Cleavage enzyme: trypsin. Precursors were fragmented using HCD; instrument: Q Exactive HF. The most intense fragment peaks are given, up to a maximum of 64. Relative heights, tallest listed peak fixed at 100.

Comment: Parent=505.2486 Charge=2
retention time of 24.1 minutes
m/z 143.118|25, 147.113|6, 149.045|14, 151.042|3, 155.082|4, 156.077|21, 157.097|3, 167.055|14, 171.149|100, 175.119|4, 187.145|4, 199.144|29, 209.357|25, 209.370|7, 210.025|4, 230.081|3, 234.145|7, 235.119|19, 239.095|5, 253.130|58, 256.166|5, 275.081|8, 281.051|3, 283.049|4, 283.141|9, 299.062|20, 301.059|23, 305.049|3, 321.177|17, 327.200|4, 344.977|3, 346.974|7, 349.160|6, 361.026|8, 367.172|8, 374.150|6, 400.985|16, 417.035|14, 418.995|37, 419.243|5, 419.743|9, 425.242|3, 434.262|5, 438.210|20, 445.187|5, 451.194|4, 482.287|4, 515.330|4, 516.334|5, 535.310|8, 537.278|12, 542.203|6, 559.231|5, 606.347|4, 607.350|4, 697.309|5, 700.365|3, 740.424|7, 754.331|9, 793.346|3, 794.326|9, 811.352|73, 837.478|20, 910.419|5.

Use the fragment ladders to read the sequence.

Precursor: m/z 505.2486; charge: 2+; neutral mass: 1008.483 Da.

y-ion series, C-terminus onward, starting at 19.018 (water plus a proton):
y1 156.077: +137.059 = H
y2 253.130: +97.053 = P
y3 367.172: +114.042 = N
y4 438.210: +71.038 = A
y5 537.278: +99.068 = V
y6 697.309: +160.031 = C(+57.02)
y7 754.331: +57.022 = G
y8 811.352: +57.021 = G
y9 910.419: +99.067 = V
Remaining mass between the last y ion and MH+: 99.07 = V

In the b series, reading runs from the N-terminus and begins at a proton (1.007):
b2 199.144: +198.137 = a gap consistent with V + V
b3 256.166: +57.022 = G

Spectrum assigned to VVGGC(cam)VANPH (calc. 1008.481 Da).

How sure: confident, 99%
Assigned peaks: 156.077 is y1+; 157.097 is internal-VG; 171.149 is a2+; 199.144 is b2+; 235.119 is y2-H2O+; 253.130 is y2+; 256.166 is b3+; 275.081 is internal-GGC(cam); 283.141 is internal-ANP; 349.160 is y6++; 367.172 is y3+; 374.150 is internal-VGGC(cam); 438.210 is y4+; 445.187 is internal-C(cam)VAN; 537.278 is y5+; 697.309 is y6+; 754.331 is y7+; 794.326 is y8-NH3+; 811.352 is y8+; 910.419 is y9+